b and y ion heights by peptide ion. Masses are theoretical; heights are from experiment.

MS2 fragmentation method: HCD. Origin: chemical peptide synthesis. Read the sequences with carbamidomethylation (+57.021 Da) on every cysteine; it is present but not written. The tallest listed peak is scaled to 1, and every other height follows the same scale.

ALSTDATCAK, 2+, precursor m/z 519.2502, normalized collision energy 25
- 853.372,1.000 [y8]
- 185.128,0.440 [b2]
- 665.292,0.200 [y6]
- 766.340,0.200 [y7]
- 427.190,0.110 [y8++]
- 550.265,0.100 [y5]
- 272.160,0.080 [b3]
- 479.228,0.070 [y4]
- 378.181,0.040 [y3]
- 483.732,0.040 [y9++]
- 488.235,0.030 [b5]
- 147.113,0.020 [y1]
- 218.150,0.020 [y2]
- 383.674,0.010 [y7++]

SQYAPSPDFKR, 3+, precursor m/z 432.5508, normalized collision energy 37
- 662.362,1.000 [y5]
- 450.282,0.640 [y3]
- 216.098,0.520 [b2]
- 331.685,0.500 [y5++]
- 749.394,0.450 [y6]
- 175.119,0.390 [y1]
- 846.447,0.360 [y7]
- 565.309,0.300 [y4]
- 375.201,0.130 [y6++]
- 303.214,0.110 [y2]
- 423.727,0.110 [y7++]
- 379.161,0.100 [b3]
- 225.645,0.090 [y3++]
- 283.158,0.030 [y4++]
- 459.246,0.020 [y8++]
- 917.484,0.020 [y8]

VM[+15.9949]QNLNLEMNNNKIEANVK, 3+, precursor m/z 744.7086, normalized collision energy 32
- 247.111,1.000 [b2]
- 815.914,0.816 [y14++]
- 560.304,0.684 [y5]
- 673.388,0.553 [y6]
- 431.261,0.526 [y4]
- 147.113,0.500 [y1]
- 637.830,0.447 [y11++]
- 929.478,0.447 [y16++]
- 993.507,0.447 [y17++]
- 702.351,0.421 [y12++]
- 872.457,0.395 [y15++]
- 758.893,0.368 [y13++]
- 1274.652,0.342 [y11]
- 1143.612,0.316 [y10]
- 1403.695,0.316 [y12]
- 246.181,0.290 [y2]
- 360.224,0.263 [y3]
- 375.170,0.184 [b3]
- 572.309,0.184 [y10++]
- 801.483,0.184 [y7]
- 489.213,0.158 [b4]
- 602.297,0.158 [b5]
- 716.340,0.158 [b6]
- 1029.569,0.158 [y9]
- 1516.779,0.105 [y13]
- 515.288,0.079 [y9++]
- 829.424,0.079 [b7]
- 458.267,0.053 [y8++]
- 958.466,0.053 [b8]
- 1630.822,0.053 [y14]
- 401.245,0.026 [y7++]

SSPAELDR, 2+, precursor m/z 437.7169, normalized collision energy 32
- 350.685,1.000 [y6++]
- 603.310,0.850 [y5]
- 700.362,0.550 [y6]
- 532.273,0.510 [y4]
- 175.119,0.210 [y1]
- 403.230,0.180 [y3]
- 175.071,0.140 [b2]
- 290.146,0.040 [y2]
- 394.201,0.020 [y7++]

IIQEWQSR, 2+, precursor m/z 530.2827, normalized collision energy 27
- 833.390,1.000 [y6]
- 705.331,0.380 [y5]
- 227.175,0.260 [b2]
- 576.289,0.220 [y4]
- 417.199,0.150 [y6++]
- 262.151,0.100 [y2]
- 390.210,0.100 [y3]
- 355.234,0.090 [b3]
- 473.741,0.090 [y7++]
- 946.474,0.090 [y7]
- 175.119,0.030 [y1]
- 288.648,0.030 [y4++]
- 484.277,0.030 [b4]

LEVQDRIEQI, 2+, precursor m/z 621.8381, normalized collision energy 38
- 243.134,1.000 [b2]
- 1000.542,0.540 [y8]
- 901.474,0.360 [y7]
- 741.389,0.290 [b6]
- 983.516,0.250 [b8]
- 773.415,0.190 [y6]
- 658.388,0.160 [y5]
- 1129.585,0.140 [y9]
- 132.102,0.100 [y1]
- 1111.574,0.080 [b9]
- 260.160,0.040 [y2]
- 854.473,0.040 [b7]
- 342.202,0.030 [b3]
- 371.198,0.030 [b6++]

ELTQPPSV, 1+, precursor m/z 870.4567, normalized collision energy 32
- 399.224,1.000 [y4]
- 302.171,0.150 [y3]
- 243.134,0.030 [b2]
- 205.118,0.020 [y2]

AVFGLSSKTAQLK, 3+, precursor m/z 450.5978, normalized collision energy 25
- 590.340,1.000 [y11++]
- 516.806,0.170 [y10++]
- 171.113,0.120 [b2]
- 575.319,0.090 [b6]
- 488.287,0.040 [b5]
- 602.340,0.040 [b12++]
- 431.753,0.030 [y8++]
- 639.874,0.030 [y12++]
- 862.499,0.030 [y8]
- 147.113,0.020 [y1]
- 560.340,0.020 [y5]
- 775.467,0.020 [y7]
- 260.197,0.010 [y2]
- 318.181,0.010 [b3]

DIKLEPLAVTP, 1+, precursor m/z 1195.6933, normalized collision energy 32
- 599.340,1.000 [b5]
- 470.297,0.580 [b4]
- 979.582,0.580 [b9]
- 1080.630,0.430 [b10]
- 597.361,0.420 [y6]
- 880.514,0.400 [b8]
- 809.477,0.230 [b7]
- 357.213,0.150 [b3]
- 696.393,0.100 [b6]
- 967.582,0.080 [y9]
- 726.403,0.070 [y7]
- 217.118,0.060 [y2]
- 229.118,0.050 [b2]
- 116.071,0.030 [y1]